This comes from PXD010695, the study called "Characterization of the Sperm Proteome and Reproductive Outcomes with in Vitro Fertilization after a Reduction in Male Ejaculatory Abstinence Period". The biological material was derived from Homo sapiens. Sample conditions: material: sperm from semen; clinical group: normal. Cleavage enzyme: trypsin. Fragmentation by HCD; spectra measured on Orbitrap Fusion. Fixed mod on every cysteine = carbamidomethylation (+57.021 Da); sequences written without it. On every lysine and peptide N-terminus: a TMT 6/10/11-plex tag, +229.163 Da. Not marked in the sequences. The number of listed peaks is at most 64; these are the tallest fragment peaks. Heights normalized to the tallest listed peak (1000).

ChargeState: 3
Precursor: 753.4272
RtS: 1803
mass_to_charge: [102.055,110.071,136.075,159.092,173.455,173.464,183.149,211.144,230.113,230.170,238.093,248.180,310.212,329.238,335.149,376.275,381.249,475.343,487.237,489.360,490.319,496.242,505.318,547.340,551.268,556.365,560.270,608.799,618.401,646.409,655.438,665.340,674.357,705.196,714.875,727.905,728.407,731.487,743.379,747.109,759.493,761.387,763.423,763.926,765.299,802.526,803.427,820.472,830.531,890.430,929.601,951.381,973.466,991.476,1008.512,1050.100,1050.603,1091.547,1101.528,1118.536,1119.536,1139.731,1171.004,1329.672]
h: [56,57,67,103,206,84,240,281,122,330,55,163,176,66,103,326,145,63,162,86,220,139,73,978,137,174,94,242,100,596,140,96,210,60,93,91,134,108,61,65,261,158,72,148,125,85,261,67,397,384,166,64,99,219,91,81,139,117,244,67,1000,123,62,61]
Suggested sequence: VSEESETQPLVALVGNK - firm
Molecular formula: C93[13C]8H170N22[15N]2O33
Theoretical neutral mass: 2257.2571 Da
Mass error: +1.2 ppm
Intensity explained: 63%
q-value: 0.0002
Source protein: Ras-related protein Rab-28 (RAB28, P51157)
Species: Homo sapiens
Order not shown by the fragments: S2-E4, P9-L10
Fragment assignments: {"y1+": 376.275, "y2+": 490.319, "y3+": 547.340, "y4+": 646.409, "y5+": 759.493, "y6+": 830.531, "y7+": 929.601, "y9+": 1139.731, "b1+": 329.238, "b4+": 674.357, "b5+": 761.387, "b6+": 890.430, "b7+": 991.476, "b8+": 1119.536, "b10+": 1329.672, "b5-H2O+": 743.379, "b7-H2O+": 973.466, "b8-H2O+": 1101.528, "a8+": 1091.547, "int PL-CO": 183.149, "int PL": 211.144, "int TQ": 230.113, "int PLV": 310.212, "int PLVA": 381.249, "E immonium": 102.055, "cleaved tag": 230.170}